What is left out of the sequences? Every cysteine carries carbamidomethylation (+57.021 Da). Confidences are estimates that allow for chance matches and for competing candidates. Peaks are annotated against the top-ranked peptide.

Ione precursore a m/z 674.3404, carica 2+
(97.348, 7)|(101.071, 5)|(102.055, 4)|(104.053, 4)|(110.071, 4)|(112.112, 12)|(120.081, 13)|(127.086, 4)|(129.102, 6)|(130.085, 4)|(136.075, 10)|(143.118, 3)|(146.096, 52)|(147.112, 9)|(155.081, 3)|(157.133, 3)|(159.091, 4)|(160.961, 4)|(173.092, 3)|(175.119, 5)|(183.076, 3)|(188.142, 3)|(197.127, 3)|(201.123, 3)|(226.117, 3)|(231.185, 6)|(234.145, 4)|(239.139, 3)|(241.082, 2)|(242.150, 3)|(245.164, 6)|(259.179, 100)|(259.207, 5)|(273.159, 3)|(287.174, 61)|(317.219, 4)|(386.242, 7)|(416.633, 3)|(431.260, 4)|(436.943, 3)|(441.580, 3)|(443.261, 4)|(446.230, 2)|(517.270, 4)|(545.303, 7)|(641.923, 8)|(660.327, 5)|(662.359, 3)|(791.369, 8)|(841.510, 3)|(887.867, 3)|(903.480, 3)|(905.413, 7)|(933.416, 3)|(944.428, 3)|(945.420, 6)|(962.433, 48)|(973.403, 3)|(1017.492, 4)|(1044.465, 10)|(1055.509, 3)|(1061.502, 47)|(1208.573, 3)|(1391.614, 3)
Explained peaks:
m/z 147.112: y(1)
m/z 317.219: y(3)
m/z 431.260: y(4)
m/z 545.303: y(5)
m/z 660.327: y(6)
m/z 791.369: y(7)
m/z 905.413: y(8)
m/z 962.433: y(9)
m/z 1061.502: y(10)
m/z 1208.573: y(11)
m/z 287.174: b(2)
m/z 386.242: b(3)
m/z 443.261: b(4)
m/z 129.102: y(1)-H2O
m/z 130.085: y(1)-NH3
m/z 944.428: y(9)-H2O
m/z 112.112: a(1)
m/z 259.179: a(2)
m/z 104.053: imm M
m/z 120.081: imm F
Candidate: (+26)-IFVGNMDNNGLK [0.80]

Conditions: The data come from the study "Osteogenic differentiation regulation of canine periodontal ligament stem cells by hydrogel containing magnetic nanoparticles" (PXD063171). The biological material was derived from Canis lupus lupus. Sample conditions: material: periodontal ligament stem cells. Digestion protease: trypsin. The mass spectrometer used for acquisition was Q Exactive.